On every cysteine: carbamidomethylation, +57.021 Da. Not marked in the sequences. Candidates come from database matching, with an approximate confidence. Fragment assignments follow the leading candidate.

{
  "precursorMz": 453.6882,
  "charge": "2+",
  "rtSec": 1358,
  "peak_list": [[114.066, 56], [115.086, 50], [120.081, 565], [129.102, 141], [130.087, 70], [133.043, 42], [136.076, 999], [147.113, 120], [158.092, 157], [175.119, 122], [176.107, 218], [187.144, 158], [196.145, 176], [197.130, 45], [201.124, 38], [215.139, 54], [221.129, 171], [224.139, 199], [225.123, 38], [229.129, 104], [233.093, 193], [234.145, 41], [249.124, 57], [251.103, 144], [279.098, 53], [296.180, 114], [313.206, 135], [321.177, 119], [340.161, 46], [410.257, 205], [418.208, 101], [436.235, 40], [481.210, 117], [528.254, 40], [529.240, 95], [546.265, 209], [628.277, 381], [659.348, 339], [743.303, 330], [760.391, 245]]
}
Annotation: 120.081 is immonium F, 129.102 is y1-H2O, 130.087 is y1-NH3, 133.043 is immonium C(cam), 136.076 is immonium Y, 147.113 is y1, 234.145 is y2, 251.103 is a2, 279.098 is b2, 321.177 is y3, 481.210 is y4, 628.277 is y5, 743.303 is y6
Proposed peptide: YDFCSSK (prob. 99%)
Elemental formula: C39H55N9O14S; Monoisotopic mass: 905.3589 Da; Precursor error: +3.2 ppm; Intensity explained: 48%; Precursor neutral mass: 905.362 Da; Order not fixed by the main ion series: none
Likely co-fragmented peptide: FTIQNER, charge 2, m/z 454.23; its peaks: 175.119 is y1, 249.124 is b2, 418.208 is y3, 546.265 is y4, 659.348 is y5, 760.391 is y6

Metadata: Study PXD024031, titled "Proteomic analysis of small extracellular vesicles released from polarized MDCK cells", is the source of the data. The material is from Canis lupus familiaris. The study asks whether polarized epithelial cells release distinct types of small extracellular vesicles from their apical and basolateral sides. Small extracellular vesicles were isolated from the conditioned media of polarized MDCK cells grown on culture inserts and analysed by shotgun proteomics. Digestion protease: trypsin. Data were collected on Q Exactive.